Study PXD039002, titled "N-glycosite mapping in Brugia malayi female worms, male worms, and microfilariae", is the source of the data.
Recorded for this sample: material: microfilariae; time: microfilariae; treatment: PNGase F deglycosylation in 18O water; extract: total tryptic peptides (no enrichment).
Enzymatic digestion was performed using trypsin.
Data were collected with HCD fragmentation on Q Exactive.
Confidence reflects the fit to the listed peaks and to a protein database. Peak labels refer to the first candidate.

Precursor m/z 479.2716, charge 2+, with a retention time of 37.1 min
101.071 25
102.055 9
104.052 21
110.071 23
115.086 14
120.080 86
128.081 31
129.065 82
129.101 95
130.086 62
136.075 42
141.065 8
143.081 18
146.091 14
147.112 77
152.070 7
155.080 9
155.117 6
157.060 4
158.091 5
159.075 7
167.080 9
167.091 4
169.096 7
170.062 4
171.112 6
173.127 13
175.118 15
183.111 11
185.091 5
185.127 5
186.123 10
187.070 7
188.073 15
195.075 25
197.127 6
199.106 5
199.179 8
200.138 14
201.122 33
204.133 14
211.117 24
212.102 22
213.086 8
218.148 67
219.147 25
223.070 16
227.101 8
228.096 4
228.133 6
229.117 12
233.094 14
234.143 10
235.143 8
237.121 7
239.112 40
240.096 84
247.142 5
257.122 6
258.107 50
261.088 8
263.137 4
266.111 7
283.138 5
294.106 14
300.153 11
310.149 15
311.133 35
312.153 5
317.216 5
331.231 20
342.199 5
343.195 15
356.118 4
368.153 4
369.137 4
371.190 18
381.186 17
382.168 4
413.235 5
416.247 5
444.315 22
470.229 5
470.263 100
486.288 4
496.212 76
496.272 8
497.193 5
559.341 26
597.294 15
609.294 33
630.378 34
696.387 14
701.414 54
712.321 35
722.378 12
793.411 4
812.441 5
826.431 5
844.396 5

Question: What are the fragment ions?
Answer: 470.263: p-H2O^2+, 129.101: y1-H2O, 240.096: b2-NH3, 147.112: y1, 496.212: b5-H2O, 218.148: y2, 130.086: y1-NH3, 701.414: y7, 258.107: int(AAD), 239.112: b2-H2O, 311.133: b3-NH3, 630.378: y6, 201.122: y2-NH3, 609.294: b6-H2O, 559.341: y5, 101.071: a1, 444.315: y4, 331.231: y3, 371.190: int(AADL), 143.081: int(AA), 381.186: b4-H2O, 310.149: b3-H2O, 200.138: y2-H2O, 115.086: int(AA-CO), 722.378: b7-H2O, 229.117: int(DL), 300.153: int(ADL), 159.075: int(AD-CO), 187.070: int(AD), 257.122: b2, 497.193: b5-NH3, 812.441: y8-NH3, 413.235: int(ADLI), 185.127: int(IA), 342.199: int(DLI), 382.168: b4-NH3, 793.411: b8-H2O

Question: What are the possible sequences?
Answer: QQAADLIAK
Confidence in the match: secure, 99%
Could also be: n/a

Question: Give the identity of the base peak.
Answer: It is p-H2O^2+ at m/z 470.263: the whole peptide after loss of water.

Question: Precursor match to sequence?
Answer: Calculated m/z 479.2718 implies an error of -0.5 ppm.

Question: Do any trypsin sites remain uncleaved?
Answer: No.